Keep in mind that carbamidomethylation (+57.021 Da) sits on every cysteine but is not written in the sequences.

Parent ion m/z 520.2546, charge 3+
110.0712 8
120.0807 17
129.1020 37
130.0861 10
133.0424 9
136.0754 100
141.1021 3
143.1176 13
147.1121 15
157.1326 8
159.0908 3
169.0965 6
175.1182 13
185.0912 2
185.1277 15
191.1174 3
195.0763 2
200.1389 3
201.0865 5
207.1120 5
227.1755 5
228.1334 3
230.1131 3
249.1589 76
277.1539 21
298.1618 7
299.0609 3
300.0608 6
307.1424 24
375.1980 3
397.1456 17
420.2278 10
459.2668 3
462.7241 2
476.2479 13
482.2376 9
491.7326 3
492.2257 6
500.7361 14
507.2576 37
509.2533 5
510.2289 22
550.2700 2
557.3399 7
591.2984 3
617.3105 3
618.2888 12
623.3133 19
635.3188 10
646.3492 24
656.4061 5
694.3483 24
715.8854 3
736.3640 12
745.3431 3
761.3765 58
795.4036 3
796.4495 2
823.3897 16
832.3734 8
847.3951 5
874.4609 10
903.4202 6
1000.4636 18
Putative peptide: DGSHILAETQSLCK (99%)
Elemental formula: C64H107N19O24S | Precursor error: -2.4 ppm | Cleavages seen: 10 of 13 | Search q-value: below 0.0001 | Observed mass: 1557.742 Da | Order not shown by the fragments: D1-H4
Interpreted peaks: 110.07 imm(H); 129.10 y1-H2O; 130.09 y1-NH3; 133.04 imm(C(cam)); 147.11 y1; 307.14 y2; 397.15 b4; 420.23 y3; 462.72 b9++; 482.24 a5; 507.26 y4; 510.23 b5; 617.31 y5-H2O; 618.29 y5-NH3; 623.31 b6; 635.32 y5; 694.35 b7; 736.36 y6; 823.39 b8; 847.40 y7-H2O

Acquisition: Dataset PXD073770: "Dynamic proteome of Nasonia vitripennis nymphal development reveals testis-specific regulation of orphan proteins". Sample source (organism): Nasonia vitripennis. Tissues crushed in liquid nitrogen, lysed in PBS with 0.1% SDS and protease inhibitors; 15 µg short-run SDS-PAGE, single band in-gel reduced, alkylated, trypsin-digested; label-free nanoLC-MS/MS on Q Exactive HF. For digestion, trypsin was used. The instrument used was Q Exactive HF.